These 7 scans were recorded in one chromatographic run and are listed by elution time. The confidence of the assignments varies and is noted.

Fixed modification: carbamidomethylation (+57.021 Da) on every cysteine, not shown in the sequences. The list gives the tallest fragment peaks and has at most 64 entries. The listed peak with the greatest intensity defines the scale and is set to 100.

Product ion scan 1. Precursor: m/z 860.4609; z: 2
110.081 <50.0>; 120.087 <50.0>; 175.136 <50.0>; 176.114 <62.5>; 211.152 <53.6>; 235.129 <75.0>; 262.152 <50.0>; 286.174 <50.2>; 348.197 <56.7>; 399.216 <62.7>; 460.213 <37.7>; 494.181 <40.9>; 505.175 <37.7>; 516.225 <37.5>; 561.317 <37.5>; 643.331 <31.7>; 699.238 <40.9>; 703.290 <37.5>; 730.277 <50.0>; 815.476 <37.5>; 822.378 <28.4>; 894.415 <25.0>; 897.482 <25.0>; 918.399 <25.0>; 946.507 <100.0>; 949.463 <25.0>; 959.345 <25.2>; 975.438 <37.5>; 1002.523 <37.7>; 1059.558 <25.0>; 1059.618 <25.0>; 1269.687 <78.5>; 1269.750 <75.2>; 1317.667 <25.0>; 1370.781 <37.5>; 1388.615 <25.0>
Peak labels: 815.476 is y7, 946.507 is y8 +M, 1059.618 is y9 +I, 1269.750 is y11 +PL, 1370.781 is y12 +T, 643.331 is b6-H2O
Interpretation: AMFTPLIMQAQLSLR
Match probability: 0.90
Calculated monoisotopic mass: 1718.9212 Da | Explained intensity: 20% | Neutral mass: 1718.907 Da | Stretches of unproven order: A1-F3, P5-L6, Q9-R15

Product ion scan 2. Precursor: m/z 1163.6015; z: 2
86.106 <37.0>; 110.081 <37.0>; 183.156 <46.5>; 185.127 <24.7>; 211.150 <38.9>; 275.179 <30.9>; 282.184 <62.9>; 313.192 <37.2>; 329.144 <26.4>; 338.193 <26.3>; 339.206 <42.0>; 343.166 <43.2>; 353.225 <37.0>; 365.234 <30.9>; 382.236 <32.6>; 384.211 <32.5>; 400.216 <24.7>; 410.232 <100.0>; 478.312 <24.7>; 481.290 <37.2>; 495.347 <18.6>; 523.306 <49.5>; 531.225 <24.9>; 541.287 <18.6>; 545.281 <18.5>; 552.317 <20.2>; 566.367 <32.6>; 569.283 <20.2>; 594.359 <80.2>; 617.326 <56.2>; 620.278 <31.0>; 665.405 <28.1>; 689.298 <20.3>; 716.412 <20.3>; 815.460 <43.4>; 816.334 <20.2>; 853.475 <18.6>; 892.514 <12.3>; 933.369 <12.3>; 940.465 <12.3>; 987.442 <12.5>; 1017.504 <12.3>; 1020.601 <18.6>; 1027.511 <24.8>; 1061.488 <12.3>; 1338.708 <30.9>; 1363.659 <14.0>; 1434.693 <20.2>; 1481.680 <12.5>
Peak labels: 617.326 is y5, 815.460 is y7 +VV, 1363.659 is y13, 282.184 is b3 +APL, 353.225 is b4 +A, 594.359 is b6 +QI, 665.405 is b7 +A, 892.514 is b9 +IN, 1020.601 is b11 +AG, 566.367 is a6, 329.144 is DGGV internal
Interpretation: APLAQIAINAGYDGGVVVNEVQK
Match probability: 0.90
Calculated monoisotopic mass: 2325.2329 Da | Explained intensity: 28% | Neutral mass: 2325.188 Da | Stretches of unproven order: A1-L3, Q5-I6, I8-N9, Y12-V16, N19-K23

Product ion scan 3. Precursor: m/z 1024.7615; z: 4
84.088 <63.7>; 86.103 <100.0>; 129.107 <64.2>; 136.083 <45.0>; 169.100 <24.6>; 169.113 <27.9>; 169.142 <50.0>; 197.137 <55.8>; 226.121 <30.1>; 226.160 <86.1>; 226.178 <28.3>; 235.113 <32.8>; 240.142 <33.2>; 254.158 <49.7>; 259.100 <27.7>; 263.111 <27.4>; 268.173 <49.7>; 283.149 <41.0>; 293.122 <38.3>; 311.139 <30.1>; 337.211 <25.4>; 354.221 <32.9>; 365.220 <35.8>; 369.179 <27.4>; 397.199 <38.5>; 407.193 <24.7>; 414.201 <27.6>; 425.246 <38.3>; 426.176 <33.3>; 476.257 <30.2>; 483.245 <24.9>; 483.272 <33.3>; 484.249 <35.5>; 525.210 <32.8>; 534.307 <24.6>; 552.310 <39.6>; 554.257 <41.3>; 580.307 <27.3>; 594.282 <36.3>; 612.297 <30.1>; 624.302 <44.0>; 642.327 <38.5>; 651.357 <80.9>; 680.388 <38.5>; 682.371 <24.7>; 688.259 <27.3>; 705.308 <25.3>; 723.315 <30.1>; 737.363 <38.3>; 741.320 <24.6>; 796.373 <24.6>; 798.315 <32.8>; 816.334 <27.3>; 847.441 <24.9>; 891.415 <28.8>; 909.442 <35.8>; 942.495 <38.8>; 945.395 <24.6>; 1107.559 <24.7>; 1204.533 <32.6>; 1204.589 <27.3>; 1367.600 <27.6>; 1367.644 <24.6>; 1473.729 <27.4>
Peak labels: 552.310 is y4, 680.388 is y5 +K, 942.495 is y7 +FD, 1204.589 is y9 +FD, 1367.644 is y10 +Y, 484.249 is b4, 612.297 is b5 +Q, 909.442 is b8 +EPA, 594.282 is b5-H2O, 891.415 is b8-H2O, 1107.559 is b21-H2O^2+
Interpretation: EEPKQEPAPVVEEKPAVESGTIIASIYFDFDKYEIK
Match probability: 0.40
Not ruled out: EEPKQEPAPVVEEKPAIESGTIIASVYFDFDKYEIK, probability 0.20
Different peptides fit this precursor.
Neutral mass: 4095.017 Da

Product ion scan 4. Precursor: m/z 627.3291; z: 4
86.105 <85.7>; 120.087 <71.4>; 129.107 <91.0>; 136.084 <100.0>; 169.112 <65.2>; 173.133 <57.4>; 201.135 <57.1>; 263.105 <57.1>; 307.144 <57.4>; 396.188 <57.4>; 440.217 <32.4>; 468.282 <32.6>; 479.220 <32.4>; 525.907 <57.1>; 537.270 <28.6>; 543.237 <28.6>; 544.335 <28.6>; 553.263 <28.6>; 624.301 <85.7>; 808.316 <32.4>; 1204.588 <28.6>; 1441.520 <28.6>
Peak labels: 1204.588 is b12
Interpretation: EAQEYGIGLGSVYLAKM[Oxidation]YLEKK
Match probability: 0.60
Neutral mass: 2505.287 Da

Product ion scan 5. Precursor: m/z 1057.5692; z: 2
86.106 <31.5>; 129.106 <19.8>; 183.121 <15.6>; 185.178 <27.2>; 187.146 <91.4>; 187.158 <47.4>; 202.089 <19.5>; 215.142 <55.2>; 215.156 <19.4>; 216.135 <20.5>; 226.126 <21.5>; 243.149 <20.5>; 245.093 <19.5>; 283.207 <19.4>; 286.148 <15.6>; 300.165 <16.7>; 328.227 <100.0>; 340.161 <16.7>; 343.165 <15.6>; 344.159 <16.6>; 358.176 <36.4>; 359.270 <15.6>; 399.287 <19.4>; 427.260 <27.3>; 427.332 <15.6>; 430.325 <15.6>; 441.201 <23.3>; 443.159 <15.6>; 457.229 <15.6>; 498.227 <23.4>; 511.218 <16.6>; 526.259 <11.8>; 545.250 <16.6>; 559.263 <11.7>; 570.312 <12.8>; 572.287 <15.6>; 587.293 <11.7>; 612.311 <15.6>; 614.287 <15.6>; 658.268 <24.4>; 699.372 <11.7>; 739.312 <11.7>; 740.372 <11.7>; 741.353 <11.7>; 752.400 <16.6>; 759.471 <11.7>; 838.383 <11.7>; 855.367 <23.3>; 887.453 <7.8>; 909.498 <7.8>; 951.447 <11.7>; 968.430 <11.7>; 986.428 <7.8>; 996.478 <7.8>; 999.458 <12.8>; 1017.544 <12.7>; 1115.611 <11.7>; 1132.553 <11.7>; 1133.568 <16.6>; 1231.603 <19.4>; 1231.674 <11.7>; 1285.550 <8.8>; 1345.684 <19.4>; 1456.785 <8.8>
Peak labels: 359.270 is y3 +VLK, 759.471 is y7, 1231.674 is y12, 215.142 is b2 +TI, 328.227 is b3 +L, 187.146 is a2, 427.260 is LVVD internal
Interpretation: TILVVDEIVDSGNSLEAVLK
Match probability: 0.90
Calculated monoisotopic mass: 2113.1518 Da | Explained intensity: 25% | Neutral mass: 2113.124 Da | Stretches of unproven order: T1-I2, V4-I8, V9-N13, S14-A17, V18-K20

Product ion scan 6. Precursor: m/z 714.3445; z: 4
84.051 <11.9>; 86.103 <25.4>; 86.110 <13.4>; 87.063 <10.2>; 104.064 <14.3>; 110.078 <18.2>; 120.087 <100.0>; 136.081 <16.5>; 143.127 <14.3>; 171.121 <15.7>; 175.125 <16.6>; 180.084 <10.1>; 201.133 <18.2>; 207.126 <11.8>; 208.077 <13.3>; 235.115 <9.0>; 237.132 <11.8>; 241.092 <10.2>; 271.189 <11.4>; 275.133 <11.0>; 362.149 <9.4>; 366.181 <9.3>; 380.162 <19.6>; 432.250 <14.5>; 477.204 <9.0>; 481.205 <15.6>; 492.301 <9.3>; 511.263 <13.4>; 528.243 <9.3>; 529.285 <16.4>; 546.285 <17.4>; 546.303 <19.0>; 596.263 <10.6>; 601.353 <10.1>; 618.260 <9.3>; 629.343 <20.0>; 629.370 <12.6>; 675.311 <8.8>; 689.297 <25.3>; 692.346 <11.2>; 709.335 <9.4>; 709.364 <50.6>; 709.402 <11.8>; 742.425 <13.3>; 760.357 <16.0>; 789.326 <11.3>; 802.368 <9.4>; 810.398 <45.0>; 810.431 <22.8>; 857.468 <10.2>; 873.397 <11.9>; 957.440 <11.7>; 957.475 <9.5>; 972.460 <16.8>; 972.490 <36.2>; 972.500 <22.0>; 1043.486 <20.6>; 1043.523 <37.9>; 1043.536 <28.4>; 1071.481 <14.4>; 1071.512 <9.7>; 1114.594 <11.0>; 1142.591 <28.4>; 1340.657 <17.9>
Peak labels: 432.250 is y4, 546.303 is y5 +N, 709.364 is y6 +Y, 810.398 is y7 +T, 957.475 is y8 +F, 1071.512 is y9 +N, 675.311 is y11^2+ +FM, 492.301 is b5, 629.343 is b6 +H, 742.425 is b7 +L, 857.468 is b8 +D, 972.490 is b9 +D, 1043.523 is b10 +A, 1142.591 is b11 +V, 692.346 is y6-NH3, 1340.657 is b13-H2O, 601.353 is a6, 1114.594 is a11, 481.205 is HLDD internal
Interpretation: VAIAHHLDDAVESFFMNFTYNGSLR
Match probability: 0.99
Calculated monoisotopic mass: 2853.3544 Da | Explained intensity: 34% | Neutral mass: 2853.349 Da | Stretches of unproven order: V1-H5, E12-F14, F15-M16, G22-R25

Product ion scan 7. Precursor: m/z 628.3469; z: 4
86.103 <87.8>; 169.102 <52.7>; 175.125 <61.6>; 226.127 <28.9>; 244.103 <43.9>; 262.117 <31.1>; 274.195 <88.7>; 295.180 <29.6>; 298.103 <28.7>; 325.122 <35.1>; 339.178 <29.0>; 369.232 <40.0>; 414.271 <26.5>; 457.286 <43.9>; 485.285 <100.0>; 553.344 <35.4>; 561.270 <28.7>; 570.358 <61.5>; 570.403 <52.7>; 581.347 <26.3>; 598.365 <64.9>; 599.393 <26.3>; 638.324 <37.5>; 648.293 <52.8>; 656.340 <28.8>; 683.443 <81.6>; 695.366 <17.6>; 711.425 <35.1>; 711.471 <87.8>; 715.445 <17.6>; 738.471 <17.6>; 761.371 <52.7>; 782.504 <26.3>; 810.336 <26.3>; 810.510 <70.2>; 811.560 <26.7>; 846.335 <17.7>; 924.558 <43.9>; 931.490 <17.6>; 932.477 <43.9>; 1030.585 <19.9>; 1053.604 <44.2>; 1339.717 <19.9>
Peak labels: 561.270 is y5, 648.293 is y6 +S, 761.371 is y7 +L, 931.490 is y9 +GI, 485.285 is b5, 598.365 is b6 +I, 810.510 is b8 +LV, 924.558 is b9 +N, 1053.604 is b10 +E, 581.347 is b6-NH3, 457.286 is a5
Interpretation: RLGSAILVNEANELVGILSDGDVR
Match probability: 0.90
Calculated monoisotopic mass: 2509.3500 Da | Explained intensity: 30% | Neutral mass: 2509.358 Da | Stretches of unproven order: R1-A5, L7-V8, A11-V15, G16-I17, D20-R24

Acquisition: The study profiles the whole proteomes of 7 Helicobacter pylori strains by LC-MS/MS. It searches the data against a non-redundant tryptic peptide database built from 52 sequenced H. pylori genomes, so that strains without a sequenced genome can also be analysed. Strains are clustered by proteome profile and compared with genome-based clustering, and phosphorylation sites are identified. Recorded for this sample: organism: Helicobacter pylori. Digestion of the proteins employed trypsin.